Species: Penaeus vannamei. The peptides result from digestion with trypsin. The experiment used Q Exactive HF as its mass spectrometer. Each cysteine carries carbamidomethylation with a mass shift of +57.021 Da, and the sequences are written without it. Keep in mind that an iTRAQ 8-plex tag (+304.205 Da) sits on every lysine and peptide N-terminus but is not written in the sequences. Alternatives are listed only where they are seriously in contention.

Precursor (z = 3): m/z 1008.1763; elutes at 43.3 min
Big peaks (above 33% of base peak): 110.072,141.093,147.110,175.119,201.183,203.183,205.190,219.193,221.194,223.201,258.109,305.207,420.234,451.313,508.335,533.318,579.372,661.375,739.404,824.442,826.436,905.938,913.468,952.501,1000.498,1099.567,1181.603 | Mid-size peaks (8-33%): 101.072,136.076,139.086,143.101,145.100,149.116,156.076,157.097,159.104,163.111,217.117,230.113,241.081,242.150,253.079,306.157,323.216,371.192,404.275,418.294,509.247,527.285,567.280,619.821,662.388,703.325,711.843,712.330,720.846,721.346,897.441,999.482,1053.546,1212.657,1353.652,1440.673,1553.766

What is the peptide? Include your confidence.
  DIQYQTQGDSLQEIVSSSCAGK (firm, 99%)

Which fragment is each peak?
- 101.072: immonium Q
- 136.076: immonium Y
- 230.113: internal-QT
- 242.150: internal-IQ
- 258.109: internal-QE
- 371.192: internal-LQE
- 420.234: b1
- 451.313: y1
- 508.335: y2
- 533.318: b2
- 579.372: y3
- 661.375: b3
- 739.404: y4
- 824.442: b4
- 826.436: y5
- 913.468: y6
- 952.501: b5
- 1000.498: y7
- 1053.546: b6
- 1099.567: y8
- 1181.603: b7
- 1212.657: y9
- 1353.652: b9
- 1440.673: b10
- 1553.766: b11

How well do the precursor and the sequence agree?
We calculate m/z 1008.1798, so the error is -3.4 ppm.